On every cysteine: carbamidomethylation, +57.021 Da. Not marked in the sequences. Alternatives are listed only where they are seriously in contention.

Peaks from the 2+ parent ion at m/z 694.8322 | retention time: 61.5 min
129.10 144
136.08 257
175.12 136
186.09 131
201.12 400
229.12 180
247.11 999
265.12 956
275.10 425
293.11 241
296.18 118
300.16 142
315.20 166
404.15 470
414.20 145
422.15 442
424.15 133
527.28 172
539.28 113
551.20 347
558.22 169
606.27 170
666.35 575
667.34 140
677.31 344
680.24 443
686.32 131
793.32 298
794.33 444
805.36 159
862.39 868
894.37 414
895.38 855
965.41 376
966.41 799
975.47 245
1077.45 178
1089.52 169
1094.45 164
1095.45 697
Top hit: DIANLGQAAEACR
Probability: 0.99
Mods: only the fixed ones
Elemental formula: C55H93N19O21S
Theoretical neutral mass: 1387.6514 Da
Share of listed intensity explained: 24%
Bond coverage: 8 of 12
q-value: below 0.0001
From protein: Probable transcriptional repressor protein (Rv1049, I6Y5H3)
Residues: 136-148
Fragment assignments:
mz,ion
175.12,y1
606.27,y5
677.31,y6
805.36,y7
862.39,y8
975.47,y9
1089.52,y10
229.12,b2
300.16,b3
414.20,b4
527.28,b5
201.12,a2
686.32,precursor-NH3 2+

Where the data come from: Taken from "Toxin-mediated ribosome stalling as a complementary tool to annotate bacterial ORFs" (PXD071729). The sample derives from Mycobacterium tuberculosis H37Rv. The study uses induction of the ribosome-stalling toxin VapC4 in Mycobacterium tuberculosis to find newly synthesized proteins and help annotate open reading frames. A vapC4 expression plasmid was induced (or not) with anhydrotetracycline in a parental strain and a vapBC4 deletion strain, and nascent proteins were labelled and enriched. Digest: trypsin. The instrument was Orbitrap Eclipse.